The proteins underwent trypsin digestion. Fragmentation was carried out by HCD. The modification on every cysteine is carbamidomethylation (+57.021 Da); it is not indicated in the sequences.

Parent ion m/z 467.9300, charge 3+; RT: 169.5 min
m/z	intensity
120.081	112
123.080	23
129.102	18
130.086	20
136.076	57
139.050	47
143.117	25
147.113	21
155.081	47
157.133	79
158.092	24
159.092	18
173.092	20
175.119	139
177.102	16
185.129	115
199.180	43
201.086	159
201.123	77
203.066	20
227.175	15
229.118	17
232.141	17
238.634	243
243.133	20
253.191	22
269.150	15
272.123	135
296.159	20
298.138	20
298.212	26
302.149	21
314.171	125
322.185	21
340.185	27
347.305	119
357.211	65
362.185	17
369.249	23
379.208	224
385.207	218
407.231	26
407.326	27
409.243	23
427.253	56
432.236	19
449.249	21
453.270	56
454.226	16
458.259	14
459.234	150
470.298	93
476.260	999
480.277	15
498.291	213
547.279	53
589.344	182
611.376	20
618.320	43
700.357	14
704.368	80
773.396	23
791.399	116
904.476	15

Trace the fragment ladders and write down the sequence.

Since the precursor at m/z 467.9300 has charge 3+, its neutral mass is 1400.768 Da.

y series | from C-terminus | start H2O + H+ (19.018):
y1 175.119: +156.101 = R
y2 322.185: +147.066 = F
y3 379.208: +57.023 = G
y4 476.260: +97.052 = P
y5 589.344: +113.084 = L/I
y6 704.368: +115.024 = D
y7 791.399: +87.031 = S
Delta (MH+ - last y): 610.38 = a gap, left open

The b series goes from the N-terminus, and its starting value is a proton (1.007):
b2 185.129: +184.122 = maybe A + L/I; order not shown
b3 314.171: +129.042 = E
b4 385.207: +71.036 = A
b5 498.291: +113.084 = L/I
b6 611.376: +113.085 = L/I

Together the steps give [184.122 Da]EALLSDLPGFR, with each open stretch written as its mass. L is written for L/I.

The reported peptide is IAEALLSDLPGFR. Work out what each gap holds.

The gap of 184.122 is IA, calculated 184.121.
The whole peptide comes to 1400.766 Da, against 1400.768 measured.

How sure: 0.90
Fragment assignments: 476.260 y4, 238.634 y4²⁺, 379.208 y3, 385.207 b4, 498.291 b5, 589.344 y5, 201.086 internal-AE, 459.234 y4-NH3, 175.119 y1, 272.123 internal-AEA, 314.171 b3, 791.399 y7, 185.129 b2, 120.081 imm(F), 470.298 a5, 704.368 y6, 157.133 a2, 201.123 internal-LS, 357.211 a4, 427.253 internal-EALL, 155.081 internal-PG, 199.180 internal-LL-CO, 298.212 internal-ALL, 158.092 y1-NH3, 773.396 y7-H2O, 302.149 internal-PGF, 322.185 y2, 296.159 b3-H2O, 611.376 b6, 203.066 internal-SD, 173.092 internal-AE-CO, 362.185 y3-NH3, 229.118 internal-DL, 480.277 b5-H2O, 227.175 internal-LL